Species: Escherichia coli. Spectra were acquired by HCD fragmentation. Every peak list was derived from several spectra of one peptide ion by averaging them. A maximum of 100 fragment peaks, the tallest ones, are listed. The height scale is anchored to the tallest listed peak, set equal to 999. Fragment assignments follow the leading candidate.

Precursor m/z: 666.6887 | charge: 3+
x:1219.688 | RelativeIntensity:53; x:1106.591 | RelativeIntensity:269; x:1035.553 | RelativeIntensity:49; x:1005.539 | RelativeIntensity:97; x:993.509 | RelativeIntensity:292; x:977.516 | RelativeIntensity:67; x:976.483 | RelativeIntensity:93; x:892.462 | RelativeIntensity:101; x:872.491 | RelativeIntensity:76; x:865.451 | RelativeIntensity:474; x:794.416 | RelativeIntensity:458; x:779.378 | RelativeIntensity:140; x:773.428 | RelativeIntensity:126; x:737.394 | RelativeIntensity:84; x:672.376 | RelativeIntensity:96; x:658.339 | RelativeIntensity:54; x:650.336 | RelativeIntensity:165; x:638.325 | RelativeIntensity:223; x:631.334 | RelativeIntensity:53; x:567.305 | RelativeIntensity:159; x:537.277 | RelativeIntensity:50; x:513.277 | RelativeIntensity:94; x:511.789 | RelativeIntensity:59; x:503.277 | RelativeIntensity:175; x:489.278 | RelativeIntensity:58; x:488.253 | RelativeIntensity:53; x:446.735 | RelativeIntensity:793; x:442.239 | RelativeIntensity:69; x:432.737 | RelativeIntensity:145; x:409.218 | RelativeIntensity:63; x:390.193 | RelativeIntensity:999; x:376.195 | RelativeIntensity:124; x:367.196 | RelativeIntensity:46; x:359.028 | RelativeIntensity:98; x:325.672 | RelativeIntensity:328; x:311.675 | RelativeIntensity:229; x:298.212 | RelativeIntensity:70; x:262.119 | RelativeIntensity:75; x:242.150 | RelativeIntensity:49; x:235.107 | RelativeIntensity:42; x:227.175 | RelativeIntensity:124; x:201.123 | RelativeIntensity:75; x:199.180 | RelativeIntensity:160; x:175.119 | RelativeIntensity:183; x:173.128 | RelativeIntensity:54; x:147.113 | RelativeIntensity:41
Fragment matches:
390.19	b7++
446.74	b8++
865.45	y8
794.42	y7
325.67	b6++
993.51	y9
1106.59	y10
638.33	y5
175.12	y1
503.28	b9++
650.34	b6
199.18	internal LL-CO
567.31	b10++
779.38	b7
227.18	internal LL
892.46	b8
1005.54	b9
513.28	b5
976.48	y9-NH3
737.39	y6
201.12	internal VT
442.24	b4
409.22	y3
173.13	internal VT-CO
631.33	b12++
1219.69	y11
488.25	y9-H2O++
537.28	y4
242.15	internal LQ
235.11	internal FS
First choice: GRVEAHELLQAGVTQFSR
Match confidence: 99%
Alternative assignments: nothing close
Modifications: none
Molecular formula: C86H140N28O27
Calculated mass: 1997.0443 Da
Intensity explained: 81%
Protein's organism: Escherichia coli
Order not fixed by the main ion series: G1-E4, F16-S17